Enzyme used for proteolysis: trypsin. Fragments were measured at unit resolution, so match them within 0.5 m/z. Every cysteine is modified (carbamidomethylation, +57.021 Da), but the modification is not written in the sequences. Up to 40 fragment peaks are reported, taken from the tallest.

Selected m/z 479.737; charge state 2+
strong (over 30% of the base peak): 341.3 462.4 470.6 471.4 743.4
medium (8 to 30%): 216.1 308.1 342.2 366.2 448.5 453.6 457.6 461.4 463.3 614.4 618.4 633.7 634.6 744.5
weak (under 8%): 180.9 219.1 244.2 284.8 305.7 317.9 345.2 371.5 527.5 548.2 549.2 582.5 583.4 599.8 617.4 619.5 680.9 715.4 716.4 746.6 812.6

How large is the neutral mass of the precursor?
957.459 Da [(m/z − 1.00728) × 2].

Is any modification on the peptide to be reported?
Negative.

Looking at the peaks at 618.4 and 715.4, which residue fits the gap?
The spacing of 97.0 matches proline (P), whose residue mass is 97.1.

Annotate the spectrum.
244.2 (y2), 341.3 (y3), 614.4 (y5), 743.4 (y6), 216.1 (b2), 345.2 (b3), 618.4 (b5), 715.4 (b6), 812.6 (b7), 470.6 (p-H2O(2+)), 619.5 (b5 M+1), 744.5 (y6 M+1)

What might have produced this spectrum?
{"SQECLPPK": 0.95}

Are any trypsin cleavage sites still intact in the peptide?
No, none.